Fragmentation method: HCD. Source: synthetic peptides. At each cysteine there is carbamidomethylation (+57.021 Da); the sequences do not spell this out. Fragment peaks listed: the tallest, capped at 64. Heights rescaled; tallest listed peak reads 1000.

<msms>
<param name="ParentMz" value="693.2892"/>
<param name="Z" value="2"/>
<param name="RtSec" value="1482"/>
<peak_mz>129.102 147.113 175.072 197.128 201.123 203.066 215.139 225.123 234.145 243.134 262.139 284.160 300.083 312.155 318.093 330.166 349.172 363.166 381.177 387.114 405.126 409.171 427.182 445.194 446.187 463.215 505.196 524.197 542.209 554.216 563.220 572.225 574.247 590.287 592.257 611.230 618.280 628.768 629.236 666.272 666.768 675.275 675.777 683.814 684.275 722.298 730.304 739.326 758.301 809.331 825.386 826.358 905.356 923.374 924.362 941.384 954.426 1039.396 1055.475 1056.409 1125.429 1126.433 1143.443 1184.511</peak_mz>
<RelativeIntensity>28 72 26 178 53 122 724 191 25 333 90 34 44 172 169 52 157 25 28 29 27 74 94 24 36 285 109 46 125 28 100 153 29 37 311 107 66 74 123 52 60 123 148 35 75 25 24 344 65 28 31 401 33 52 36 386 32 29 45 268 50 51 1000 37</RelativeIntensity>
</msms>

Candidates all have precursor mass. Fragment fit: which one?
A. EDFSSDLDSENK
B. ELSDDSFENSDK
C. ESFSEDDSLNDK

The answer is B. Matched b and y ions by option: 4 for A, 15 for B and 3 for C.

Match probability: 99%
Interpreted peaks:
y10	1143.443
a2	215.139
y7	826.358
y8	941.384
y6	739.326
b2	243.134
y5	592.257
y4	463.215
y9	1056.409
b2-H2O	225.123
b3-H2O	312.155
internal SDD	318.093
y3	349.172
y10^2	572.225
b5-H2O	542.209
b6-H2O	629.236
internal SD	203.066
y10-H2O^2	563.220
b4-H2O	427.182
y2	262.139
y11^2	628.768
y1	147.113
internal LS	201.123
b3	330.166
y10-H2O 13C	1126.433
y10-H2O	1125.429
internal SDD-H2O	300.083
y8-NH3	924.362
y4-NH3	446.187
b8-H2O	905.356
y5-H2O	574.247
y1-H2O	129.102
y7-NH3	809.331
internal SDDS	405.126
internal SD-CO	175.072
y6-NH3	722.298
b4	445.194